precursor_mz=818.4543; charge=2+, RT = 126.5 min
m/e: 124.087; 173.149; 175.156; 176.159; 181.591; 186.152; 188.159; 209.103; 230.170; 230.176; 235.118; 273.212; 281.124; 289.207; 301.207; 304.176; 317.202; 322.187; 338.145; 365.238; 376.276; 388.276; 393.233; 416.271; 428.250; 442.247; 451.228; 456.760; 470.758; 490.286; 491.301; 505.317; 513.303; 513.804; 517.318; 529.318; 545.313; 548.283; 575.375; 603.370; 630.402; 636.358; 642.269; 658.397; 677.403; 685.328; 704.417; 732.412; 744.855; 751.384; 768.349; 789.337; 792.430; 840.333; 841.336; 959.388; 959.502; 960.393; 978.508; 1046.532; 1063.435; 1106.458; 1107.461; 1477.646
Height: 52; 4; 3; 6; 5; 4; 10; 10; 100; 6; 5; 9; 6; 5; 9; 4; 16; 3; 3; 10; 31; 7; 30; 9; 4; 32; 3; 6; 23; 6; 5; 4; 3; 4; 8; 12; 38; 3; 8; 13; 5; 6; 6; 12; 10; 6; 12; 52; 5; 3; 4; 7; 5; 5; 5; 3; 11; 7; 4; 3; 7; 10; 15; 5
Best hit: (+229.16)-SVEIWDSVDK(+229.16)
Conf.: 0.99
Modifications: a TMT 6/10/11-plex tag on the N-terminus and a TMT 6/10/11-plex tag on K10 | Formula: C68[13C]8H120N14[15N]2O23 | Calculated mass: 1634.8921 Da | Precursor error: +1.2 ppm | Explained intensity: 37% | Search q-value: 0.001 | Measured neutral mass: 1634.894 Da | Cleavage: one end was not made by the enzyme
Marked peaks: 230.170 (tag ion) | 289.207 (a_1) | 317.202 (b_1) | 376.276 (y_1) | 388.276 (a_2) | 416.271 (b_2) | 491.301 (y_2) | 517.318 (a_3) | 545.313 (b_3) | 630.402 (a_4) | 658.397 (b_4) | 677.403 (y_4) | 792.430 (y_5) | 959.502 (b_6) | 978.508 (y_6) | 1046.532 (b_7)

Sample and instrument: Species of origin: Sus scrofa domesticus. Sample details: material: lung tissue; tmt mix: control and hydrogen sulfide inhalation lung samples; fraction: fraction 4. Digestion enzyme: trypsin. Recorded with HCD fragmentation (instrument: Orbitrap Fusion Lumos).